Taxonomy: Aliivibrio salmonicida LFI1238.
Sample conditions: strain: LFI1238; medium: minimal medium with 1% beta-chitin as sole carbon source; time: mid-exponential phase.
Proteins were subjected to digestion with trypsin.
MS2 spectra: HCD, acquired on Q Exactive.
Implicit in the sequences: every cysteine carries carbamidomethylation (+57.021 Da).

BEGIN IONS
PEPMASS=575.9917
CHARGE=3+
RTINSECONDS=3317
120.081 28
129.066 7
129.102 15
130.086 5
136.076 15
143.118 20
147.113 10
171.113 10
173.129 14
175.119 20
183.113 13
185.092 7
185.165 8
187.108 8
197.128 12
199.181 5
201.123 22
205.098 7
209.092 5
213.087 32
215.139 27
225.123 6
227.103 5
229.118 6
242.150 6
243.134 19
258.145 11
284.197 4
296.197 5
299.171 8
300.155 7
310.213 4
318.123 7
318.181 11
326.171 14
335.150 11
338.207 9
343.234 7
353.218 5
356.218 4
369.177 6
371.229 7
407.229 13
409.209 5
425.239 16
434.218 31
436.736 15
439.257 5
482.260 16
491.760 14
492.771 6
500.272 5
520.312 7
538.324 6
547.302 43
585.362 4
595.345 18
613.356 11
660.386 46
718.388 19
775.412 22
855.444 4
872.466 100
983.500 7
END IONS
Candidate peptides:
1. ELLSIGIQPDILVCR (confident)
Modifications: only the fixed ones
Calculated monoisotopic mass: 1724.9495 Da
Precursor error: +2.2 ppm
Share of listed intensity explained: 72%
Backbone bonds with an ion: 10 of 14
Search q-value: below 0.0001
Stretches of unproven order: E1-L2, S4-G6, I7-Q8
Ions assigned:
| m/z | ion |
|---|---|
| 175.12 | y1 |
| 335.15 | y2 |
| 434.22 | y3 |
| 547.30 | y4 |
| 660.39 | y5 |
| 775.41 | y6 |
| 872.47 | y7 |
| 436.74 | y7 2+ |
| 243.13 | b2 |
| 356.22 | b3 |
| 613.36 | b6 |
| 318.12 | y2-NH3 |
| 855.44 | y7-NH3 |
| 983.50 | y8-NH3 |
| 491.76 | y8-H2O 2+ |
| 225.12 | b2-H2O |
| 338.21 | b3-H2O |
| 425.24 | b4-H2O |
| 538.32 | b5-H2O |
| 595.35 | b6-H2O |
| 215.14 | a2 |
| 585.36 | a6 |
| 143.12 | int IG-CO |
| 171.11 | int IG |
| 173.13 | int LS-CO |
| 183.11 | int LS-H2O |
| 185.09 | int PD-CO |
| 201.12 | int LS |
| 213.09 | int PD |
| 229.12 | int DI |
| 242.15 | int IQ |
| 258.15 | int SIG |
| 284.20 | int IGI |
| 299.17 | int GIQ |
| 326.17 | int PDI |
| 371.23 | int LSIG |
| 439.26 | int PDIL |